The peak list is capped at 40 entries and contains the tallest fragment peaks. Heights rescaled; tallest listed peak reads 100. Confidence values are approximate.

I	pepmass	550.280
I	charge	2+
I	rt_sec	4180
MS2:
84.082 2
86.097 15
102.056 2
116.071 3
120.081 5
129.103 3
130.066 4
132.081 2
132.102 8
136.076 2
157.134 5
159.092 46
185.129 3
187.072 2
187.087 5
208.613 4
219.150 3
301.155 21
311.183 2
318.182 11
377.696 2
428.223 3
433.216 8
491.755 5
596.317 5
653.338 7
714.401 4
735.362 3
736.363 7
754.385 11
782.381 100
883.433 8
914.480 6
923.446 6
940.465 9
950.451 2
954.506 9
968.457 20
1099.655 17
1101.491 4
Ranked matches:
- GPRSPTGEWL (secure)
Modified residues: none; Molecular formula: C49H74N14O15; Calculated monoisotopic mass: 1098.5458 Da; Bond coverage: 5 of 9; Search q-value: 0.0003; Source protein: Pulmonary surfactant-associated protein B (SFTPB, P07988); Residues: 284-293; Species: Homo sapiens; Neutral mass: 1098.545 Da; Order not shown by the fragments: G1-R3, S4-T6
Interpreted peaks: L/I immonium 86.10 | E immonium 102.06 | y1 132.10 | W immonium 159.09 | internal-GE 187.07 | b3 311.18 | y2 318.18 | b6 596.32 | b7 653.34 | a8 754.39 | b8 782.38 | a9 940.47 | b9-H2O 950.45 | b9 968.46

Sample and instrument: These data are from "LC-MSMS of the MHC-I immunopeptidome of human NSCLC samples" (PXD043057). The sample material stems from Homo sapiens. The spectra come from peptides that were not subjected to protease digestion. Data acquired on orbitrap.